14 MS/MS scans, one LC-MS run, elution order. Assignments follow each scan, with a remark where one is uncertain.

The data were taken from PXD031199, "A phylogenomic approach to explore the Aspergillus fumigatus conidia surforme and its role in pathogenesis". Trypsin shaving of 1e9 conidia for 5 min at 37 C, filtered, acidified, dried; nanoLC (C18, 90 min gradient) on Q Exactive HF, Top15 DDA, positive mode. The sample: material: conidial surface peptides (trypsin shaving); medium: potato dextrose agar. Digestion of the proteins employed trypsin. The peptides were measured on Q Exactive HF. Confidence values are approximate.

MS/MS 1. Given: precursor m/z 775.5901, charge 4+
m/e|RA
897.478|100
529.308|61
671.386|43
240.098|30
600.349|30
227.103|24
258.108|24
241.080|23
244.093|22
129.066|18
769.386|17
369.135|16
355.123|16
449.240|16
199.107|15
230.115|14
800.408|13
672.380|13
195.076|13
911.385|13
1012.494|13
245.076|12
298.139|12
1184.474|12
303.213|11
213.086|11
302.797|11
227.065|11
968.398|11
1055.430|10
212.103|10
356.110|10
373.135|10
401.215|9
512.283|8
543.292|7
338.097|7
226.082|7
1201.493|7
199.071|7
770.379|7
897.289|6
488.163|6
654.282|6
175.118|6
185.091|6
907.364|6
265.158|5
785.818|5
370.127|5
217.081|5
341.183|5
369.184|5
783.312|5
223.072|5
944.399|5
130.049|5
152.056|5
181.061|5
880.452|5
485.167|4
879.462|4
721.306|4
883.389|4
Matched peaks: 303.213 -> y2+ +RK, 529.308 -> y4+ +PE, 265.158 -> y4++, 600.349 -> y5+ +A, 671.386 -> y6+ +A, 897.478 -> y8+ +PE, 449.240 -> y8++, 1012.494 -> y9+ +D, 258.108 -> b2+ +QE, 1201.493 -> b10+, 512.283 -> y4-NH3+, 879.462 -> y8-H2O+, 880.452 -> y8-NH3+, 240.098 -> b2-H2O+, 241.080 -> b2-NH3+, 369.135 -> b3-NH3+, 654.282 -> b5-NH3+, 783.312 -> b6-NH3+, 911.385 -> b7-NH3+, 968.398 -> b8-NH3+, 1055.430 -> b9-NH3+, 1184.474 -> b10-NH3+, 721.306 -> b12-NH3++, 785.818 -> b13-NH3++, 907.364 -> b15-NH3++, 230.115 -> a2+, 185.091 -> internal-DP-CO, 199.071 -> internal-SE-H2O, 199.107 -> internal-PE-CO, 213.086 -> internal-DP, 217.081 -> internal-SE, 227.065 -> internal-DE-H2O, 227.103 -> internal-PE, 244.093 -> internal-QD, 245.076 -> internal-DE, 298.139 -> internal-PEA, 355.123 -> internal-EQD-H2O, 373.135 -> internal-EQD, 488.163 -> internal-DEQD
Best match: QEQEREQGSEQEEQDEQDPEAAPERK (prob. 0.90)
Calculated monoisotopic mass: 3098.3297 Da | Share of listed intensity explained: 76% | Bonds covered: 8 of 25

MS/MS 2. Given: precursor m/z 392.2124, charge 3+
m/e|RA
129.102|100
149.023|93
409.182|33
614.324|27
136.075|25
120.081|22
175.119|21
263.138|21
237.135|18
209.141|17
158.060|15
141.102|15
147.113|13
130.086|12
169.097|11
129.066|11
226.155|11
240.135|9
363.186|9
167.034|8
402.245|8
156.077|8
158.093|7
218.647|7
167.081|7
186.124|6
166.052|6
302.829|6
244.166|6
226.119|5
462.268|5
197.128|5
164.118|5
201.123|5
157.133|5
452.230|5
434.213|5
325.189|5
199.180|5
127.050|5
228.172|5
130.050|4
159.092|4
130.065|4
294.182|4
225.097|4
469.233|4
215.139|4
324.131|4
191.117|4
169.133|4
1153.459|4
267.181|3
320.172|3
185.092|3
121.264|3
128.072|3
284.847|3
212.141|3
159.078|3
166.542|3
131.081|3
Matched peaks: -
Best match: no peptide assigned

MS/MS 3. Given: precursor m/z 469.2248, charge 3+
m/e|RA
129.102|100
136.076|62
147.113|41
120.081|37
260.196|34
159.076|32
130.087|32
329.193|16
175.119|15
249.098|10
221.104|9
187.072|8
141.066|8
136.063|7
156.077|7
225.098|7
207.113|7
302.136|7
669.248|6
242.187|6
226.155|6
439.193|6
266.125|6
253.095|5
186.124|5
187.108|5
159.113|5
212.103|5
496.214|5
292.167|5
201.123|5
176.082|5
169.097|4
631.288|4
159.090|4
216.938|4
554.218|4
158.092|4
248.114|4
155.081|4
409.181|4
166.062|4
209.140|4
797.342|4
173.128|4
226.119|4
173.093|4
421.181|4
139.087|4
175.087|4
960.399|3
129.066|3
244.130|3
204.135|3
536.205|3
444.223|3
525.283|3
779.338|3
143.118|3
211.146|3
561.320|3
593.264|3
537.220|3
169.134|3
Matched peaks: 147.113 -> y1+ +K, 260.196 -> y2+ +I, 561.320 -> y5+ +SVD, 187.072 -> b2+ +DA, 593.264 -> b5+ +YKD, 129.102 -> y1-H2O+, 130.087 -> y1-NH3+, 242.187 -> y2-H2O+, 159.076 -> a2+, 302.136 -> internal-SVD, 439.193 -> internal-DHSV, 496.214 -> internal-KDDH, 136.076 -> Imm-Y
Best match: DAYKDDHSVDIK (prob. 0.90)
Calculated monoisotopic mass: 1404.6521 Da | Share of listed intensity explained: 53% | Bonds covered: 5 of 11

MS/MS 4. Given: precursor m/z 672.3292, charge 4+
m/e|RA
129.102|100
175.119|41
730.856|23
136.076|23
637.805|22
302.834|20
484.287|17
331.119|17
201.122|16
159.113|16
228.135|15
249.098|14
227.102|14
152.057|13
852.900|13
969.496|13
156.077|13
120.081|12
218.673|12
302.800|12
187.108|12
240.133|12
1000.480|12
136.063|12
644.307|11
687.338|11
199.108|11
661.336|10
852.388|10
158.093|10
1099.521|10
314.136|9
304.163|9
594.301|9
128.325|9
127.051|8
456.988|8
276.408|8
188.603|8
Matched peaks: 175.119 -> y1+ +R, 304.163 -> y2+ +E, 661.336 -> y5+ +SRN, 594.301 -> y10++, 637.805 -> y11++ +S, 687.338 -> y12++ +V, 730.856 -> y13++ +S, 852.388 -> y15++ +DQ, 228.135 -> b2+ +VQ, 484.287 -> b4+ +KQ, 158.093 -> y1-NH3+, 644.307 -> y5-NH3+, 314.136 -> internal-PES
Best match: VQKQPESSVDQSVSSNPVESRNER (prob. 0.90)
Calculated monoisotopic mass: 2685.2954 Da | Share of listed intensity explained: 32% | Bonds covered: 10 of 23

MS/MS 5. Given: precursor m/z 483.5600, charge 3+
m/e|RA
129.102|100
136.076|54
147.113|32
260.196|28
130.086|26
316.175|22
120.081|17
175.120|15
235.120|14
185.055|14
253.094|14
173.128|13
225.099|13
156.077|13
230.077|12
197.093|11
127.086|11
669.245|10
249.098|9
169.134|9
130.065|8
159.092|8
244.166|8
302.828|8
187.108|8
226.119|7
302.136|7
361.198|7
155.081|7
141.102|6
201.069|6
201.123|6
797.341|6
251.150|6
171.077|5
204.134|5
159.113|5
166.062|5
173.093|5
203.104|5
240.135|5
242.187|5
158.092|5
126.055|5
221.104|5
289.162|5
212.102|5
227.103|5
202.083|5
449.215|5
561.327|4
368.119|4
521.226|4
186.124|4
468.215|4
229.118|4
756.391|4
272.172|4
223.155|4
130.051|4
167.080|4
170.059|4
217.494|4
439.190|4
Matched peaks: 147.113 -> y1+ +K, 260.196 -> y2+ +L, 561.327 -> y5+ +SVD, 230.077 -> b2+ +DN, 129.102 -> y1-H2O+, 130.086 -> y1-NH3+, 242.187 -> y2-H2O+, 202.083 -> a2+, 302.136 -> internal-SVD, 368.119 -> internal-DDH, 136.076 -> Imm-Y
Best match: DNYKDDHSVDLK (prob. 0.90)
Calculated monoisotopic mass: 1447.6579 Da | Share of listed intensity explained: 41% | Bonds covered: 4 of 11

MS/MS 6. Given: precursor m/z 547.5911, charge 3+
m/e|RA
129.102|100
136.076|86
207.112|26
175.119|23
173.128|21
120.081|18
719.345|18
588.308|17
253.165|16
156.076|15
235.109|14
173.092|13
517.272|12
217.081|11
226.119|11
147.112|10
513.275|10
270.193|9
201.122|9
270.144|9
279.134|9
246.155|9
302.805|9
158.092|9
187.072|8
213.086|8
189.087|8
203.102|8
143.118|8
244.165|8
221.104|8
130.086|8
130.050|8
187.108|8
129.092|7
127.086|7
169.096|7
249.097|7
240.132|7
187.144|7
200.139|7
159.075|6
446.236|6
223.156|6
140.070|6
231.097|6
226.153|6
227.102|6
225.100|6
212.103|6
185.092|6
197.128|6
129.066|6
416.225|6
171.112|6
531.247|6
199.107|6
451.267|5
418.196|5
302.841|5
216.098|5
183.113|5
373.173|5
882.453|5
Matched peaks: 175.119 -> y1+ +R, 246.155 -> y2+ +A, 446.236 -> y4+ +AE, 517.272 -> y5+ +A, 588.308 -> y6+ +A, 719.345 -> y7+ +M, 235.109 -> b2+ +YA, 158.092 -> y1-NH3+, 207.112 -> a2+, 373.173 -> internal-EDK, 136.076 -> Imm-Y
Best match: YAVSEEDKMAAAEAR (prob. 0.99)
Calculated monoisotopic mass: 1639.7512 Da | Share of listed intensity explained: 30% | Bonds covered: 7 of 14

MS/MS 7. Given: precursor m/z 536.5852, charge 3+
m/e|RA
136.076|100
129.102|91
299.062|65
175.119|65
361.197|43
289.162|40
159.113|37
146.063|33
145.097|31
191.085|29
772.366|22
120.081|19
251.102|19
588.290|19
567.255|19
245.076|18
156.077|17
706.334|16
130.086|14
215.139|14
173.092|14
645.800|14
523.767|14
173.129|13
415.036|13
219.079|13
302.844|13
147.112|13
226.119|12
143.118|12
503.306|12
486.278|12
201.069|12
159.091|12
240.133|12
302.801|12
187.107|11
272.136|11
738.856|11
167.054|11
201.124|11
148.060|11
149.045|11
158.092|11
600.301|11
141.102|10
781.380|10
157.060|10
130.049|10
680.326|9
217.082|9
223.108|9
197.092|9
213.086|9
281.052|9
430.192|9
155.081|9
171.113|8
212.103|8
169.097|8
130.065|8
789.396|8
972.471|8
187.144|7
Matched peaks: 175.119 -> y1+ +R, 503.306 -> y4+ +ATR, 789.396 -> y7+ +GND, 523.767 -> y10++ +GSL, 588.290 -> y11++ +E, 645.800 -> y12++ +D, 738.856 -> y14++ +SV, 219.079 -> b2+ +MS, 158.092 -> y1-NH3+, 486.278 -> y4-NH3+, 772.366 -> y7-NH3+, 201.069 -> b2-H2O+, 191.085 -> a2+
Best match: MSVDEGSLGNDATRR (prob. 0.99)
Calculated monoisotopic mass: 1606.7369 Da | Share of listed intensity explained: 20% | Bonds covered: 8 of 14

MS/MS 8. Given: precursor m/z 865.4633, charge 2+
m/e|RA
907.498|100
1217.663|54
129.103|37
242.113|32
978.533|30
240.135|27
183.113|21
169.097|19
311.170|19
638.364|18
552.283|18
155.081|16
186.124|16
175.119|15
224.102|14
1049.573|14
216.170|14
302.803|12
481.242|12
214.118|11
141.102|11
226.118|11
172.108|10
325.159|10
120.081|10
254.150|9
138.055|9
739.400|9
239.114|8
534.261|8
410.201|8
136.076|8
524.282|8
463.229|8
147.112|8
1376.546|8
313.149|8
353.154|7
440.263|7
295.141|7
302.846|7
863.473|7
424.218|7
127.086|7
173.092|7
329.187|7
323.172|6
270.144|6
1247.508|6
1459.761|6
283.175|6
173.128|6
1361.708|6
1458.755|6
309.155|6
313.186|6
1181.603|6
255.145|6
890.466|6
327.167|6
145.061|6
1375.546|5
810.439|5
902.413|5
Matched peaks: 175.119 -> y1+ +R, 440.263 -> y4+ +PAP, 638.364 -> y6+ +PT, 739.400 -> y7+ +T, 810.439 -> y8+ +A, 907.498 -> y9+ +P, 978.533 -> y10+ +A, 1049.573 -> y11+ +A, 1217.663 -> y13+ +PA, 1361.708 -> y15+ +GS, 1458.755 -> b17+, 255.145 -> y2-NH3+, 524.282 -> y5-NH3+, 890.466 -> y9-NH3+, 183.113 -> b2-H2O+, 254.150 -> b3-H2O+, 173.128 -> a2+, 214.118 -> internal-AAA, 224.102 -> internal-PGS-H2O, 226.118 -> internal-APG, 240.135 -> internal-PAA, 242.113 -> internal-PGS, 270.144 -> internal-TAP, 311.170 -> internal-PAAA, 313.149 -> internal-APGS, 327.167 -> internal-TAPG, 410.201 -> internal-PGSPA, 481.242 -> internal-PGSPAA, 1459.761 -> b17+ isotope
Best match: VTAPGSPAAAPATPTPAPR (prob. 0.99)
Calculated monoisotopic mass: 1728.9159 Da | Share of listed intensity explained: 59% | Bonds covered: 11 of 18

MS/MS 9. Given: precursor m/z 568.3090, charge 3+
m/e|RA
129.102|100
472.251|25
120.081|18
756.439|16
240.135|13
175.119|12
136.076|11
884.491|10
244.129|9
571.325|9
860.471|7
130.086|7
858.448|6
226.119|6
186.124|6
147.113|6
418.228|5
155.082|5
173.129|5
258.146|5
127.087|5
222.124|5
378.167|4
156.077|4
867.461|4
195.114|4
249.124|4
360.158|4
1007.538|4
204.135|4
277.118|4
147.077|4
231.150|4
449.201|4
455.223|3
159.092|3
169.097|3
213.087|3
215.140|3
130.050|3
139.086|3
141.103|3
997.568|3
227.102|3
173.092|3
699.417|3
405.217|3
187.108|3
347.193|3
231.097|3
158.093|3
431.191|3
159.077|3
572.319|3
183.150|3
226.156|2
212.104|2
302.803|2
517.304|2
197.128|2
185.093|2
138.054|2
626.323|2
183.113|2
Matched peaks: 175.119 -> y1+ +R, 472.251 -> y4+ +PAE, 571.325 -> y5+ +V, 699.417 -> y6+ +K, 756.439 -> y7+ +G, 884.491 -> y8+ +Q, 997.568 -> y9+ +I, 258.146 -> b2+ +EK, 405.217 -> b3+ +F, 158.093 -> y1-NH3+, 455.223 -> y4-NH3+, 867.461 -> y8-NH3+, 240.135 -> b2-H2O+, 360.158 -> internal-FET-H2O, 378.167 -> internal-FET, 449.201 -> internal-FETA, 120.081 -> Imm-F
Best match: EKFETAIQGKVPAER (prob. 0.99)
Calculated monoisotopic mass: 1701.9050 Da | Share of listed intensity explained: 33% | Bonds covered: 9 of 14
Probably mixed in: KFTEIVAAEK (2+, m/z 568.32): 147.113 -> y1+, 347.193 -> y3+, 418.228 -> y4+, 860.471 -> y8+, 1007.538 -> y9+

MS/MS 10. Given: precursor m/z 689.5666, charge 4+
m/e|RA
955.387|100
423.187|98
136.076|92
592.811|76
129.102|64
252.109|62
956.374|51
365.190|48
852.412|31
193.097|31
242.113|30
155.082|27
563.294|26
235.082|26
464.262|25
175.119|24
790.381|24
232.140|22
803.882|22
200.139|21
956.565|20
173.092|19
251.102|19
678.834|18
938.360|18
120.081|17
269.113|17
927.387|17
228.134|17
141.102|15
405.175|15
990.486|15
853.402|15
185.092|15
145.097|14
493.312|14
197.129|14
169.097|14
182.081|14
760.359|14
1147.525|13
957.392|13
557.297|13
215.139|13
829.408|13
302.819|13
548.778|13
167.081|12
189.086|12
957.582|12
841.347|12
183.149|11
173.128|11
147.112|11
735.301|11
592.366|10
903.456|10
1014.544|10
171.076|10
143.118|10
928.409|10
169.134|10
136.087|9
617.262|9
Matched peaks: 175.119 -> y1+ +R, 232.140 -> y2+ +G, 563.294 -> y5+ +PYA, 557.297 -> y10++, 592.811 -> y11++ +A, 678.834 -> y13++ +GD, 760.359 -> y14++ +Y, 803.882 -> y15++ +S, 852.412 -> y16++ +P, 841.347 -> b7+, 955.387 -> b8+ +N, 548.778 -> y10-NH3++, 938.360 -> b8-NH3+, 193.097 -> a2+, 405.175 -> internal-PSYG, 136.076 -> Imm-Y
Best match: GYYDRDANPPSYGDAPPAREPYAGR (prob. 0.90)
Calculated monoisotopic mass: 2754.2423 Da | Share of listed intensity explained: 35% | Bonds covered: 11 of 24

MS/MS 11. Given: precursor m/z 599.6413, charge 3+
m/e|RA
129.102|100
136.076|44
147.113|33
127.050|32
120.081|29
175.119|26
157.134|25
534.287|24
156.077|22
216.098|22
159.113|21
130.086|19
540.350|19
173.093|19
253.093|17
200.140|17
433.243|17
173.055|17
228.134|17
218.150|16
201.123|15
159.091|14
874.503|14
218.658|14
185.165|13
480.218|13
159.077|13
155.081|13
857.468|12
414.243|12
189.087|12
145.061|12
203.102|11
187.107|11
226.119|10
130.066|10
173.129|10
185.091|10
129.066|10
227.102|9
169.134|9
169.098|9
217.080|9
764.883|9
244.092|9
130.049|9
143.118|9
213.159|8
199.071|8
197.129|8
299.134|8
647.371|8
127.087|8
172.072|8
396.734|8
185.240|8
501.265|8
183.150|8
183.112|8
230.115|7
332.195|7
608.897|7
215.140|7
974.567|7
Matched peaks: 147.113 -> y1+ +K, 218.150 -> y2+ +A, 332.195 -> y3+ +N, 433.243 -> y4+ +T, 534.287 -> y5+ +T, 647.371 -> y6+ +L, 874.503 -> y8+ +QV, 173.055 -> b2+ +GD, 244.092 -> b3+ +A, 129.102 -> y1-H2O+, 130.086 -> y1-NH3+, 200.140 -> y2-H2O+, 201.123 -> y2-NH3+, 857.468 -> y8-NH3+, 145.061 -> a2+, 216.098 -> a3+, 480.218 -> internal-NLDH
Best match: GDATNLDHVQVLTTNAK (prob. 0.99)
Calculated monoisotopic mass: 1795.9064 Da | Share of listed intensity explained: 37% | Bonds covered: 9 of 16

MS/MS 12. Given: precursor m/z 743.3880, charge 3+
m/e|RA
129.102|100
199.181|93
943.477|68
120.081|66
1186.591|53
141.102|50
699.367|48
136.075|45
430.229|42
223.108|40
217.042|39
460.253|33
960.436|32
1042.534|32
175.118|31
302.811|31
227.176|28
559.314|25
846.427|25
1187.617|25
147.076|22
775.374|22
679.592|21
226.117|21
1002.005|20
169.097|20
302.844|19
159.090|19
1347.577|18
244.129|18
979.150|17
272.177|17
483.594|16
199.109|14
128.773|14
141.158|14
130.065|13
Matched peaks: 175.118 -> y1+ +R, 460.253 -> y4+ +GVE, 559.314 -> y5+ +V, 775.374 -> y7+ +SE, 846.427 -> y8+ +A, 943.477 -> y9+ +P, 1042.534 -> y10+ +V, 227.176 -> b2+ +LI, 1186.591 -> b11+, 199.181 -> a2+
Best match: LIGESSLRNTDVPASEVGVER (prob. 0.90)
Calculated monoisotopic mass: 2227.1444 Da | Share of listed intensity explained: 34% | Bonds covered: 8 of 20

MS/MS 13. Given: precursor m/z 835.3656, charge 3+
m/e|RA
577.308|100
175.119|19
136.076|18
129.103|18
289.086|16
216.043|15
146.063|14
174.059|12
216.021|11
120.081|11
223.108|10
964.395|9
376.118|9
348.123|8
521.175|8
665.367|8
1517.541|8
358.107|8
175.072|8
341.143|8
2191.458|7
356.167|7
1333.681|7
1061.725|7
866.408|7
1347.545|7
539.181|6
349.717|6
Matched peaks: 175.119 -> y1+ +R, 577.308 -> y5+, 174.059 -> b1+ +(+42.01)-M, 289.086 -> b2+ +D, 376.118 -> b3+ +S, 539.181 -> b4+ +Y, 964.395 -> b17++, 358.107 -> b3-H2O+, 521.175 -> b4-H2O+, 146.063 -> a1+, 348.123 -> a3+, 120.081 -> Imm-F, 136.076 -> Imm-Y
Best match: (+42.01)-MDSYESFGSPGRNREGDPYAAR (prob. 0.90)
Calculated monoisotopic mass: 2503.0822 Da | Share of listed intensity explained: 64% | Bonds covered: 6 of 21

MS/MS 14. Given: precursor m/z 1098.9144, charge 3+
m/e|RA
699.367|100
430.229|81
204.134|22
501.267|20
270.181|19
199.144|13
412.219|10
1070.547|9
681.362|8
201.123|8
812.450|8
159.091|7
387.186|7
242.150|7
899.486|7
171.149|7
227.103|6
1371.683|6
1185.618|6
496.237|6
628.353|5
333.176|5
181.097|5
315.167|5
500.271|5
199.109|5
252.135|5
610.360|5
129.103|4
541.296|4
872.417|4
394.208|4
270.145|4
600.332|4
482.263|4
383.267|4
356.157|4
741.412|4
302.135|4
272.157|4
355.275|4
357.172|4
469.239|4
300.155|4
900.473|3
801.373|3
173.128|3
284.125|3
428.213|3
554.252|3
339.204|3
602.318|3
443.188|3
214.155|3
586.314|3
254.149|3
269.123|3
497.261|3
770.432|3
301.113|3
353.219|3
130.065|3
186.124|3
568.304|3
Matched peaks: 204.134 -> y2+ +GK, 333.176 -> y3+ +E, 430.229 -> y4+ +P, 501.267 -> y5+ +A, 602.318 -> y6+ +T, 699.367 -> y7+ +P, 812.450 -> y8+ +I, 899.486 -> y9+ +S, 1185.618 -> y12+ +SAQ, 1371.683 -> y13+ +W, 199.144 -> b2+ +VV, 270.181 -> b3+ +A, 383.267 -> b4+ +L, 1070.547 -> b12+, 129.103 -> y1-H2O+, 186.124 -> y2-H2O+, 315.167 -> y3-H2O+, 412.219 -> y4-H2O+, 681.362 -> y7-H2O+, 610.360 -> b7-H2O+, 171.149 -> a2+, 173.128 -> internal-LS-CO, 181.097 -> internal-PT-H2O, 199.109 -> internal-PT, 201.123 -> internal-LS, 214.155 -> internal-LQ-CO, 227.103 -> internal-PE, 242.150 -> internal-LQ, 252.135 -> internal-PTA-H2O, 270.145 -> internal-PTA, 284.125 -> internal-PEG, 300.155 -> internal-IAD, 301.113 -> internal-ADN, 387.186 -> internal-SIAD, 428.213 -> internal-ADLQ, 496.237 -> internal-PTAPE, 159.091 -> Imm-W
Best match: VVALSSAAADNAISIADLQIWSAQSIPTAPEGK (prob. 0.90)
Calculated monoisotopic mass: 3293.7143 Da | Share of listed intensity explained: 82% | Bonds covered: 14 of 32